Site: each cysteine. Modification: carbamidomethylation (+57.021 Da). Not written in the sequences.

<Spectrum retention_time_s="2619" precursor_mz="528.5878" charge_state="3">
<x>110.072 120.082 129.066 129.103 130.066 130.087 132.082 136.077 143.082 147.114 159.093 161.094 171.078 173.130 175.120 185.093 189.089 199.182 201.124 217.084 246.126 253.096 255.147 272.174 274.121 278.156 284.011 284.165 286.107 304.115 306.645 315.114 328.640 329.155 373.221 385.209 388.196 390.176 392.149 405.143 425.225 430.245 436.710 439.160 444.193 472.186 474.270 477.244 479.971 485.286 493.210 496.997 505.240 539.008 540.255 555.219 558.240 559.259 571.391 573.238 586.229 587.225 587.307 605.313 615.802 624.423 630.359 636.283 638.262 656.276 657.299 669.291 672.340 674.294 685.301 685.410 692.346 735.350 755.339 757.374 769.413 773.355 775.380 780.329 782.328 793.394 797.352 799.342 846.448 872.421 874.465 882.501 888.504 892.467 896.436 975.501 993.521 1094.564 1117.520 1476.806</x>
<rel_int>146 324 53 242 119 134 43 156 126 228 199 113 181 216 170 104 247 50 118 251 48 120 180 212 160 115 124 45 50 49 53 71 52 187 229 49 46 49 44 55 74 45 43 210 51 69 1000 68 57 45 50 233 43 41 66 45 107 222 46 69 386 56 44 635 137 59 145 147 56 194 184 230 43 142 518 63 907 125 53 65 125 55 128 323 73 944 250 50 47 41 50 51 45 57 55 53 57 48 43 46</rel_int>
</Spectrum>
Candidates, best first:
  TDSWTTVTSMTTPR, probability 99%
Chemical formula: C66H106N18O25S; Matched intensity: 39%; Backbone bonds with an ion: 12 of 13; Species: Homo sapiens; Precursor neutral mass: 1582.742 Da
Assignments:
mz,ion
175.120,y1
272.174,y2
373.221,y3
474.270,y4
605.313,y5
692.346,y6
793.394,y7
892.467,y8
993.521,y9
1094.564,y10
217.084,b2
304.115,b3
255.147,y2-NH3
587.307,y5-H2O
775.380,y7-H2O
388.196,y7-H2O++
975.501,y9-H2O
286.107,b3-H2O
472.186,b4-H2O
573.238,b5-H2O
773.355,b7-H2O
189.089,a2
159.093,imm(W)

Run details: Sample from Homo sapiens. Digestion of the proteins employed trypsin. Ion dissociation was performed by HCD.